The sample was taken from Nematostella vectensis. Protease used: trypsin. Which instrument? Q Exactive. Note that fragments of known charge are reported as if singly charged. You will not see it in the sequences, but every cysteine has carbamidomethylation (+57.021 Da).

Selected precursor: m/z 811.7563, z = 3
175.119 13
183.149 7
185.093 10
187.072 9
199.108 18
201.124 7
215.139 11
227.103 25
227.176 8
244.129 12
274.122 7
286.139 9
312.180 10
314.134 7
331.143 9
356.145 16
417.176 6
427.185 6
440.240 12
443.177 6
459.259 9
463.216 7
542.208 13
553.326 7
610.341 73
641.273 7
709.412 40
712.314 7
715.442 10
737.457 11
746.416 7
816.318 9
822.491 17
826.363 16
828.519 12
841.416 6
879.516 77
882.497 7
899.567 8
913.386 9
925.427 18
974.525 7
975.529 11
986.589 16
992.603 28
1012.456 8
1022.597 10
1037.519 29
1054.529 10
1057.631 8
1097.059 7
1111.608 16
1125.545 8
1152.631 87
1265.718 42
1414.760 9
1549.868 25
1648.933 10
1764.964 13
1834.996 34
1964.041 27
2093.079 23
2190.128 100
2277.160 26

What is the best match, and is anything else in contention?
GVSPEEADVANVICLGLVGLQHR
Reliability: very strong, 99%

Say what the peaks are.
ion	m/z
y1	175.119
int(SP)	185.093
int(AD)	187.072
int(PE-CO)	199.108
int(PE)	227.103
b3	244.129
int(IC)	274.122
int(ADV)	286.139
y2	312.180
int(SPE)	314.134
int(CLG)	331.143
int(PEE)	356.145
int(PEEA)	427.185
y3	440.240
int(SPEE)	443.177
int(PEEAD)	542.208
y4	553.326
y5	610.341
y6	709.412
y7	822.491
y8	879.516
y9	992.603
y10	1152.631
y11	1265.718
y14	1549.868
y15	1648.933
y17	1834.996
y18	1964.041
y19	2093.079
y20	2190.128
y21	2277.160